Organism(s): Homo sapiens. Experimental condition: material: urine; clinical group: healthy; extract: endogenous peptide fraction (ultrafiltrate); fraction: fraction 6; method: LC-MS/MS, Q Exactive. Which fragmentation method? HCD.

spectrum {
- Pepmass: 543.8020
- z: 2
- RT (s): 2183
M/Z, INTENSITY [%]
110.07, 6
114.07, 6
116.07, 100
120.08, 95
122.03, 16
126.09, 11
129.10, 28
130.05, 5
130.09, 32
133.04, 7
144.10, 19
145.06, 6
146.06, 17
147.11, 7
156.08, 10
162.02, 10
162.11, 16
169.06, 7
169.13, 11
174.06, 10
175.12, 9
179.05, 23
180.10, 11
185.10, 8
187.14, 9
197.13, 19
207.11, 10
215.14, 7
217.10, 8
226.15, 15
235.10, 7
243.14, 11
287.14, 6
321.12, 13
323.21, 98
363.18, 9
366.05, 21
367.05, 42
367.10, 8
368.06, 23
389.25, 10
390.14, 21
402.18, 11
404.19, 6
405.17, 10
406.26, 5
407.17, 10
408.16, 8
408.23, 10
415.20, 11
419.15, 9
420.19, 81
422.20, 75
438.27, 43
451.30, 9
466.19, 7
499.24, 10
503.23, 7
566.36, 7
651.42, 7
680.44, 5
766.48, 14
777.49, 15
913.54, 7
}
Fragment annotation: 116.07 = y1 | 438.27 = y4 | 566.36 = y5 | 766.48 = y7 | 913.54 = y8 | 174.06 = b1 | 321.12 = b2 | 408.16 = b3 | 226.15 = y2-18 | 323.21 = y3-18 | 390.14 = b3-18 | 503.23 = b4-18 | 146.06 = a1 | 451.30 = KPPK internal | 120.08 = imm(F)
Assignment: [+42.0106]-MFSLKPPKP
Estimated confidence: 99%
Also possible: none
Monoisotopic mass: 1085.5943 Da | Share of listed intensity explained: 39% | Backbone bonds with an ion: 6 of 8 | From protein: Myotubularin-related protein 10 (MTMR10, Q9NXD2) | Location: 1-9 | Taxon: Homo sapiens | Neutral mass: 1085.589 Da | Residues the ladder does not order: P6-K8